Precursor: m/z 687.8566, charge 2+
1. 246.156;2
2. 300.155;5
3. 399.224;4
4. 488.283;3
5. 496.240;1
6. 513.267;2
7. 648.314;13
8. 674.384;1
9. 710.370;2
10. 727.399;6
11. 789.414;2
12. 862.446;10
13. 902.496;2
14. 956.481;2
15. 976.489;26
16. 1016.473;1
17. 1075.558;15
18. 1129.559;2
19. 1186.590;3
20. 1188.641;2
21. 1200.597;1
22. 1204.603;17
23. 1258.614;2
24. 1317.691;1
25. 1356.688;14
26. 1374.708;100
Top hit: GLEVNK(+86.04)C(+57.02)EIAR, 0.90
Modified residues: hydroxyisobutyrylation on K6 and carbamidomethylation on C7
Monoisotopic mass: 1373.6973 Da
Precursor mass error: +1.0 ppm
Share of listed intensity explained: 90%
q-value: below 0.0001
Measured neutral mass: 1373.699 Da
Order not fixed by the main ion series: none
Peak identities: 246.156 is y2, 488.283 is y4, 648.314 is y5, 862.446 is y6, 976.489 is y7, 1075.558 is y8, 1204.603 is y9, 1317.691 is y10, 300.155 is b3, 399.224 is b4, 513.267 is b5, 727.399 is b6, 1016.473 is b8, 1129.559 is b9, 1200.597 is b10, 1186.590 is y9-H2O, 496.240 is b5-NH3, 710.370 is b6-NH3, 1374.708 is precursor

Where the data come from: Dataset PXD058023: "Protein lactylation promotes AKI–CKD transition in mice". The sample derives from Mus musculus. Conditions of this sample: material: kidney. The proteins underwent trypsin digestion. MS instrument: timsTOF Pro. The software merged each recognised isotope cluster into one peak at charge 1.